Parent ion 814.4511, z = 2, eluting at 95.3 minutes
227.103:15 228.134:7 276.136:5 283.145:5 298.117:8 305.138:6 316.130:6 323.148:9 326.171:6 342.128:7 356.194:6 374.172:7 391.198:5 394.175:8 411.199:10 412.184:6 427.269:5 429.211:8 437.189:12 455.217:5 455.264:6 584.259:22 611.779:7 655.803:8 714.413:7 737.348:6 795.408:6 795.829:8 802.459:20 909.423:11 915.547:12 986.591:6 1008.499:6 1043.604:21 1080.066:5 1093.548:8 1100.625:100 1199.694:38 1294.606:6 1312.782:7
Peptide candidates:
  NGGSLVGGAIKLFQE(-h2o)R: 0.35
Neutral mass: 1626.888 Da
Ions assigned:
  802.459 y_6
  915.547 y_7
  986.591 y_8
  1043.604 y_9
  1100.625 y_10
  1199.694 y_11
  1312.782 y_12
  316.130 b_4
  429.211 b_5
  298.117 b_4-H2O
  411.199 b_5-H2O
  412.184 b_5-NH3
  276.136 internal-FQ

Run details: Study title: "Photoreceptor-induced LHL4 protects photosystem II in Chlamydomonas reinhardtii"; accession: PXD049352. The biological source of the sample is Chlamydomonas reinhardtii. The study examines how the LHC-like protein LHL4, induced by UV-B and blue light photoreceptor signalling in Chlamydomonas reinhardtii, protects photosystem II under light stress. Crosslinking mass spectrometry was applied to LHL4-containing blue native gel bands from thylakoids to map its interaction with monomeric photosystem II core complexes. The sample was digested using trypsin. Spectra from Orbitrap Exploris 480.